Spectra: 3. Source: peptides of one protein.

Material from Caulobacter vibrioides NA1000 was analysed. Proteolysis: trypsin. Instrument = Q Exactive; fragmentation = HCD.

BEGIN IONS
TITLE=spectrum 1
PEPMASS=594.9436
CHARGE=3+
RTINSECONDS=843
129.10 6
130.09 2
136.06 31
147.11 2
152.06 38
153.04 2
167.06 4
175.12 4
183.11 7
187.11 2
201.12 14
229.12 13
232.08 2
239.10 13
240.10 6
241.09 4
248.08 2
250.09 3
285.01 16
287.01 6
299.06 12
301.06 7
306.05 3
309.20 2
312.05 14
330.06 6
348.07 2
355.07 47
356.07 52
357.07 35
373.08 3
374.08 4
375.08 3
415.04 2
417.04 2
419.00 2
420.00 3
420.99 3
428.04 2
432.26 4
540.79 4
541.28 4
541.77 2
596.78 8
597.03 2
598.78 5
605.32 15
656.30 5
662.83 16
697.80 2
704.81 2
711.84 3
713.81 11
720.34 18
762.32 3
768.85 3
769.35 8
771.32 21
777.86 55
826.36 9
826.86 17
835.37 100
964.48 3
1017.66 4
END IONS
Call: IDDDDEVYRTEREK
Confidence in the match: very high
Assignments:
ion	m/z
y13²⁺	835.37
y12²⁺	777.86
y11²⁺	720.34
y13-NH3²⁺	826.86
y10²⁺	662.83
y9²⁺	605.32
a2	201.12
b2	229.12
y13-H2O²⁺	826.36
y12-NH3²⁺	769.35
y1-H2O	129.10
y8²⁺	540.79
y3	432.26
y12-H2O²⁺	768.85
y11-NH3²⁺	711.84
y1	147.11
y1-NH3	130.09

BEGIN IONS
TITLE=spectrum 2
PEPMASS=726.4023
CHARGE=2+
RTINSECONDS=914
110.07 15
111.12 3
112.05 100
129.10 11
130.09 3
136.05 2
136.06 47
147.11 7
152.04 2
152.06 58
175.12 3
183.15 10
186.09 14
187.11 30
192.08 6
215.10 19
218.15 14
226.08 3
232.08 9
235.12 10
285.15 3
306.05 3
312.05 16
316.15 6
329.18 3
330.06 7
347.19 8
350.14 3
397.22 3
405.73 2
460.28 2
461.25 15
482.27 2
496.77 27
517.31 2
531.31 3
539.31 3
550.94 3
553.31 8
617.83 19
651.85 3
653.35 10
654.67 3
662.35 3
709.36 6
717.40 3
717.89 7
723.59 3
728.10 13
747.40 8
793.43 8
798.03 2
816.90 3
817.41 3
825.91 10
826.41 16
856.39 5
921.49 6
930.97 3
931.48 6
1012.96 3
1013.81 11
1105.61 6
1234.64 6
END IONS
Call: RLSEGLHQAIEAK
Confidence in the match: very high
Assignments:
ion	m/z
b9²⁺	496.77
b11²⁺	617.83
imm(H)	110.07
b8²⁺	461.25
y2	218.15
y1-H2O	129.10
b12²⁺	653.35
b7	793.43
b10²⁺	553.31
y3	347.19
y1	147.11
p-NH3²⁺	717.89
b10	1105.61
b8	921.49
y3-H2O	329.18
y1-NH3	130.09
p-H2O²⁺	717.40
b7²⁺	397.22
y5	531.31
y4	460.28

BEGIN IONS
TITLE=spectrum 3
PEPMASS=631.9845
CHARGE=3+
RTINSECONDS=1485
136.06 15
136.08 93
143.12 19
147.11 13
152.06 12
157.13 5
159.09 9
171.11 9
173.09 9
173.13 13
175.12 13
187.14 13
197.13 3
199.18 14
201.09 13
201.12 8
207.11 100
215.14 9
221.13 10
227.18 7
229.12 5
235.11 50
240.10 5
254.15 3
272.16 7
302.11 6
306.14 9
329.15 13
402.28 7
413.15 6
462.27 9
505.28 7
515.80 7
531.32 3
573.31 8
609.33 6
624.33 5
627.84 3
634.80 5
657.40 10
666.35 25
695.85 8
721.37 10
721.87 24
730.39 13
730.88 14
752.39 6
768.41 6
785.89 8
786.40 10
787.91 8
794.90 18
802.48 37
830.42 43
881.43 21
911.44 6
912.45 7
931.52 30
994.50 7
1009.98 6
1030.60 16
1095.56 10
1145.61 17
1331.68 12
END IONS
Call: AYAEQWDVEGLTERVK
Confidence in the match: very high
Assignments:
ion	m/z
a2	207.11
imm(Y)	136.08
b2	235.11
y14²⁺	830.42
y7	802.48
y8	931.52
y11²⁺	666.35
y12-NH3²⁺	721.87
internal GL-CO	143.12
y13²⁺	794.90
y10	1145.61
y9	1030.60
internal LT-CO	187.14
y1	147.11
internal AEQ	329.15
y12²⁺	730.39
internal AE	201.09
y12-H2O²⁺	721.37
y13-H2O²⁺ isotope	786.40
internal AE-CO	173.09
imm(W)	159.09
internal GL	171.11
internal LT	215.14
b3	306.14
y10²⁺	573.31
internal VE-CO	201.12
y13-H2O²⁺	785.89
y9²⁺	515.80
y3	402.28
internal GLT	272.16
internal WD	302.11
internal VE	229.12
internal LT-H2O	197.13
y4	531.32
internal GLT-H2O	254.15

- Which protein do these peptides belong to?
  Protein translocase subunit SecA (secA, B8H392).

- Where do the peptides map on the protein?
  RLSEGLHQAIEAK (338-350), IDDDDEVYRTEREK (411-424), AYAEQWDVEGLTERVK (708-723).

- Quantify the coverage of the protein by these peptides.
  They cover 5% of the protein, 43 of its 923 residues.